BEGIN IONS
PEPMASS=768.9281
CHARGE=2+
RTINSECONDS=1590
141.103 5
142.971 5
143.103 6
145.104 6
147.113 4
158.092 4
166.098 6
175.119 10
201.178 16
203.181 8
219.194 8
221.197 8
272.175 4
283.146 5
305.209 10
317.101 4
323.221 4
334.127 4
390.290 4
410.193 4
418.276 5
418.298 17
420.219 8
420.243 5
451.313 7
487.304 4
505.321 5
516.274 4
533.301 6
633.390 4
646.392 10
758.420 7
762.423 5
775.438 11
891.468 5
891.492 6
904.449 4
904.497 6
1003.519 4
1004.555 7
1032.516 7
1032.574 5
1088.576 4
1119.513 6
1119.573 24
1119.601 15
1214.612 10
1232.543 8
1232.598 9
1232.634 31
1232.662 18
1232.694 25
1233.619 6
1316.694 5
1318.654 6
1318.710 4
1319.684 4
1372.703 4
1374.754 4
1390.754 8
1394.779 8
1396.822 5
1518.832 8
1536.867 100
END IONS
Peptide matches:
1. (itraq8)-LSQEEILGSTR (confident)
Error: -3.0 ppm | Explained intensity: 22% | Taxon: Felis catus | Neutral mass: 1535.842 Da | Residues the ladder does not order: G8-T10
Fragment assignments:
158.09: y1-NH3
175.12: y1
418.30: b1
420.22: y4
505.32: b2
516.27: y5-NH3
533.30: y5
633.39: b3
646.39: y6
762.42: b4
775.44: y7
891.47: b5
1004.56: b6
1032.52: y9
1119.57: y10

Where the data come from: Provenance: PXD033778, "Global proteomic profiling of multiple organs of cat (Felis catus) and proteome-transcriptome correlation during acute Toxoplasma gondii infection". Taxon: Felis catus. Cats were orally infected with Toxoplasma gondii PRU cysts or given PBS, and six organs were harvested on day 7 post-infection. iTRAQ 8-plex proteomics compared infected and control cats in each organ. Recorded for this sample: time: 7 days post-infection. Proteolytic enzyme: trypsin. Spectrometer: TripleTOF 5600.